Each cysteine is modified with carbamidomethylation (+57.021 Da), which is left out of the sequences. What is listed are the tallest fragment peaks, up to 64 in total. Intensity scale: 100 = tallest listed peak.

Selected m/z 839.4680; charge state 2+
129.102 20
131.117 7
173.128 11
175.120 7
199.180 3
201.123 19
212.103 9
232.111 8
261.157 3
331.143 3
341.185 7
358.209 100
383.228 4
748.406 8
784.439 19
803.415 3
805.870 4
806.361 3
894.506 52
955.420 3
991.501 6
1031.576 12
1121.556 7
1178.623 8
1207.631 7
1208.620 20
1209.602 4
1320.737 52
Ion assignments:
- 129.102: y1-H2O
- 173.128: a2
- 201.123: b2
- 212.103: PN internal
- 261.157: y2
- 341.185: y3-NH3
- 358.209: y3
- 383.228: b4-H2O
- 784.439: b7
- 894.506: y9
- 1031.576: y10
- 1178.623: y11
- 1207.631: b12
- 1320.737: b13
Peptide candidates: {"SILSVFHPASPALPNK": "90%"}
PTMs: none | Molecular formula: C78H124N20O21 | Mass error: -2.1 ppm | Cleavages seen: 7 of 15 | Organism: Pseudomonas putida | Measured neutral mass: 1676.921 Da

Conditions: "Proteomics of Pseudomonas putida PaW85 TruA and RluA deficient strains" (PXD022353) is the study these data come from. Sampled organism(s): Pseudomonas putida KT2440. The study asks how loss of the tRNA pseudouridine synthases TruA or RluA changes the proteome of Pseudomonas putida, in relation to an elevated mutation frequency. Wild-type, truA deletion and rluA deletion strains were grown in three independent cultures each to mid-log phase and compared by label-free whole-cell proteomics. Sample details: strain: PaW85 (KT2440 isogenic); material: whole cells; genotype: rluA deletion; medium: M9 glucose + casamino acids; time: mid-log phase. Proteolytic enzyme: trypsin. Which instrument? LTQ Orbitrap XL.